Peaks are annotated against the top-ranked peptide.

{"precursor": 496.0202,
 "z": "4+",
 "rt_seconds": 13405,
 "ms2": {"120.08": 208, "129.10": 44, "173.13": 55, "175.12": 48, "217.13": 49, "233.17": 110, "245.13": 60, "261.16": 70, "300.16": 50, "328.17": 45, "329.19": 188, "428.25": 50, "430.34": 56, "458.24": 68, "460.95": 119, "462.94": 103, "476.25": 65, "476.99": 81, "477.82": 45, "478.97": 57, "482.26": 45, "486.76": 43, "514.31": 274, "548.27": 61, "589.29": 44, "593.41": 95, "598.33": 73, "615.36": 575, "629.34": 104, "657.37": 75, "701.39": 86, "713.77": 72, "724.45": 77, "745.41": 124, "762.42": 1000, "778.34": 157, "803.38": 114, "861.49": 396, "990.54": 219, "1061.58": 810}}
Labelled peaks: 120.08 -> immonium F, 175.12 -> y1, 217.13 -> internal-PF-28, 233.17 -> a2, 245.13 -> internal-PF, 261.16 -> b2, 300.16 -> internal-VAE, 329.19 -> y3, 458.24 -> b4-18, 476.25 -> b4, 514.31 -> y5, 598.33 -> y6-17, 615.36 -> y6, 745.41 -> y7-17, 762.42 -> y7, 861.49 -> y8, 990.54 -> y9, 1061.58 -> y10
Top hit: FLSQPFTVAEVFTGKPGR (confidence 0.99)
Mods: none; Precursor error: +2.4 ppm; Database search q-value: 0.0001; Species: Toxoplasma gondii; Stretches of unproven order: F1-L2, S3-Q4, P5-V8, G14-K15, P16-G17

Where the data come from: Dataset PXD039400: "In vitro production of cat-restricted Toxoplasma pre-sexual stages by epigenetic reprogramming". Organisms in this study: Homo sapiens and Toxoplasma gondii RH. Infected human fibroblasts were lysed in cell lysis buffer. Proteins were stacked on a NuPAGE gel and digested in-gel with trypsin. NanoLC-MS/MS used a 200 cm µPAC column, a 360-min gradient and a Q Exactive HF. Proteolytic enzyme: trypsin. For these measurements the instrument was Q Exactive HF.